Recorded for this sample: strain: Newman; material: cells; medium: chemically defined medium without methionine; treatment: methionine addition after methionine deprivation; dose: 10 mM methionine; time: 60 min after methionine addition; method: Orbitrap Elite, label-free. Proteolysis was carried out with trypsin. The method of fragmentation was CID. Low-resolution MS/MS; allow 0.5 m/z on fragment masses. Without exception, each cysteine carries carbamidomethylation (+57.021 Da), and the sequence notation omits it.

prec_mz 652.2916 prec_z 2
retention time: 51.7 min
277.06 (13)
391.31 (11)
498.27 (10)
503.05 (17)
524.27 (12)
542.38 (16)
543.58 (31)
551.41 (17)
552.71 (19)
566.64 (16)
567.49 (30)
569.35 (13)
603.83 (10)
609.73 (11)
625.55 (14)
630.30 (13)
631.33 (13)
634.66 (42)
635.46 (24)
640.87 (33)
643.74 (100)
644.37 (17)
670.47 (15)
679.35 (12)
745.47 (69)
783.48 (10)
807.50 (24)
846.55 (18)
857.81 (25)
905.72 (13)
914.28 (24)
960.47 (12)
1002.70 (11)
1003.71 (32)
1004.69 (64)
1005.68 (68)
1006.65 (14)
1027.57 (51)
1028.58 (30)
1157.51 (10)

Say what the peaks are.
ion	m/z
y3 +PFK	391.31
y4 +C	551.41
y5 +Q	679.35
y6 +Q	807.50
y8 +GY	1027.57
b2 +FE	277.06
b5 +GYQ	625.55
b9	1157.51
precursor-H2O 2+	643.74
y8 iso1	1028.58

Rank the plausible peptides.
FEGYQQCPFK
Posterior probability: 99%
Competing matches: none

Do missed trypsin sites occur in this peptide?
No, none.